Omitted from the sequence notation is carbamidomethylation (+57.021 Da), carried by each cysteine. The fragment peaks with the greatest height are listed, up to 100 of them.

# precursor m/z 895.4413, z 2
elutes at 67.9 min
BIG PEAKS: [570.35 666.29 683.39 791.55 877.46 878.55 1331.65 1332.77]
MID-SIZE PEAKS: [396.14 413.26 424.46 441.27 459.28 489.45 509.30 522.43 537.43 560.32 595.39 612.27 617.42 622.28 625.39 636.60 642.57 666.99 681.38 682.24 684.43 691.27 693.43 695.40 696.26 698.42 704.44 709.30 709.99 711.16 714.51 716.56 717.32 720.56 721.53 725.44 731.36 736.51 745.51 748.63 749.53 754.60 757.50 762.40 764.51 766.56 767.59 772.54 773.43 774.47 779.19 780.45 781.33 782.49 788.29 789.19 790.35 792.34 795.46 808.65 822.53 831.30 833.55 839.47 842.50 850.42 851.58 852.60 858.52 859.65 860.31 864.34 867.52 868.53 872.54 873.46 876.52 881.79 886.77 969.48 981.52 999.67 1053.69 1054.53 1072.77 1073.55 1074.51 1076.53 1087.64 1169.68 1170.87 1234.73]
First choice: LESEPGTWVSGSASGLGR (prob. 0.99)
Calculated mass: 1788.8642 Da; Mass error: +2.1 ppm; Intensity explained: 26%; From protein: WD domain G-beta repeat protein (MXAN_0752, Q1DEA5); Organism: Myxococcus xanthus; Residues whose order the peaks leave open: L1-E4, G6-T7, W8-V9, G11-S12, S14-R18
Marked peaks: 489.45: y5, 560.32: y6 +A, 704.44: y8 +GS, 791.55: y9 +S, 1076.53: y11 +WV, 1234.73: y13 +GT, 1331.65: y14 +P, 666.29: y14^2, 459.28: b4, 714.51: b7 +PGT, 999.67: b9 +WV, 441.27: b4-H2O, 595.39: b6-H2O, 981.52: b9-H2O, 872.54: a8 or y10-H2O, 886.77: precursor-H2O^2, 1332.77: y14 13C

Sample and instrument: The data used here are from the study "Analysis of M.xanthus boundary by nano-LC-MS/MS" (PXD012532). Sample source (organism): Myxococcus xanthus DK 1622. Recorded for this sample: strain: DK1622; material: colony cells from interaction zone; medium: CTT agar (1.5%); pairing: wild type with wild type (non-boundary); genotype: wild type. Digestion enzyme: trypsin. Fragmentation: CID; instrument: LTQ Orbitrap Velos. Expect fragment mass errors of up to 0.5 m/z.